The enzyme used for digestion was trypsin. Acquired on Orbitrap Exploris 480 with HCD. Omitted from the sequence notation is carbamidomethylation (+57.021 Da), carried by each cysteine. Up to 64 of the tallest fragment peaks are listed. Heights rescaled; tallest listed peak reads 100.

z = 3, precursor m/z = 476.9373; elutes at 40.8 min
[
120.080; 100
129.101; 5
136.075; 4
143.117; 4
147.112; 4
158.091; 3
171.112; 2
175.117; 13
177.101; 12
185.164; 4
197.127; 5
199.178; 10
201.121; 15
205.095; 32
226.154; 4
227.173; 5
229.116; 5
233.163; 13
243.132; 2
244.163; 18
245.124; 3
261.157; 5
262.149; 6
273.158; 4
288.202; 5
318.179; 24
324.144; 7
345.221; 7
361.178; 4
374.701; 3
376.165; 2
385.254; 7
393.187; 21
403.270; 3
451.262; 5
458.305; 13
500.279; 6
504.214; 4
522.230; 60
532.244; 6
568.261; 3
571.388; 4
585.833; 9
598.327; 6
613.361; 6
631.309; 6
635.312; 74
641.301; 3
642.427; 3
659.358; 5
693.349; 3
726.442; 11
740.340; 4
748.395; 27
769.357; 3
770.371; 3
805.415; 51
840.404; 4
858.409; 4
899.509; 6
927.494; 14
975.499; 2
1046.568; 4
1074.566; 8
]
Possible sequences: {"EFRPEQAILGLR": "confident"}
Mods: none; Calculated monoisotopic mass: 1427.7885 Da; Error: +1.1 ppm; Bonds covered: 6 of 11; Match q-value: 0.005
Annotated peaks: 120.080 [F immonium]; 158.091 [y1-NH3]; 175.117 [y1]; 288.202 [y2]; 345.221 [y3]; 458.305 [y4]; 571.388 [y5]; 641.301 [b5-H2O]; 642.427 [y6]; 769.357 [b6-H2O]; 840.404 [b7-H2O]; 858.409 [b7]